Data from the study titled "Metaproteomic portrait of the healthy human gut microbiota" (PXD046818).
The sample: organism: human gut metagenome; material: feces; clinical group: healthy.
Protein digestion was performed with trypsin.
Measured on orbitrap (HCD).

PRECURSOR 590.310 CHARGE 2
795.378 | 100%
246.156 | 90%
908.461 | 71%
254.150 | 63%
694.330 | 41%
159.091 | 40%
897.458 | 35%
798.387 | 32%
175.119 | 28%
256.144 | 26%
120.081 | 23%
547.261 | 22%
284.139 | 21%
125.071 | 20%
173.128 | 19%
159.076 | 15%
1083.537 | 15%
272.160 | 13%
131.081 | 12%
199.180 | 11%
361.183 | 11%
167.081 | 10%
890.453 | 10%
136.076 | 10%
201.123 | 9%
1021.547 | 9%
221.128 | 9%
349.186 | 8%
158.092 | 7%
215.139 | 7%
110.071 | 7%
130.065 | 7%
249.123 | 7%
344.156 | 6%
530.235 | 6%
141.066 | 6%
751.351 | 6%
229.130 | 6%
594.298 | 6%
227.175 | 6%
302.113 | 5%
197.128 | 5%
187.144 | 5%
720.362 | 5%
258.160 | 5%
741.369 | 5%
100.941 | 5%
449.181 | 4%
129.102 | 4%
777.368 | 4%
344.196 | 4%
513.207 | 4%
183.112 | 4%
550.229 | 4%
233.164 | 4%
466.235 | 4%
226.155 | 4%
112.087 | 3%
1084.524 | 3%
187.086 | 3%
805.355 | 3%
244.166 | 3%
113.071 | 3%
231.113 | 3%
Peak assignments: 175.119 = y(1) +R, 246.156 = y(2) +A, 361.183 = y(3) +D, 547.261 = y(4) +W, 694.330 = y(5) +F, 795.378 = y(6) +T, 908.461 = y(7) +L, 1021.547 = y(8) +I, 159.076 = b(2) +AS, 272.160 = b(3) +I, 158.092 = y(1)-NH3, 229.130 = y(2)-NH3, 344.156 = y(3)-NH3, 530.235 = y(4)-NH3, 777.368 = y(6)-H2O, 890.453 = y(7)-H2O, 141.066 = b(2)-H2O, 254.150 = b(3)-H2O, 131.081 = a(2), 244.166 = a(3), 173.128 = internal SI-CO, 183.112 = internal SI-H2O, 187.144 = internal LT-CO, 197.128 = internal LT-H2O, 199.180 = internal IL-CO, 201.123 = internal SI, 215.139 = internal LT, 221.128 = internal TF-CO, 227.175 = internal IL, 231.113 = internal TF-H2O, 249.123 = internal TF, 302.113 = internal WD, 449.181 = internal FWD, 550.229 = internal TFWD, 112.087 = immonium R-NH3, 120.081 = immonium F, 159.091 = immonium W
Best match: ASILTFWDAR - almost certain, 99%
Theoretical neutral mass: 1178.6084 Da
Intensity explained: 73%
Bonds covered: 8 of 9
Observed mass: 1178.605 Da
Specificity: one end was not made by the enzyme
Residues the ladder does not order: A1-S2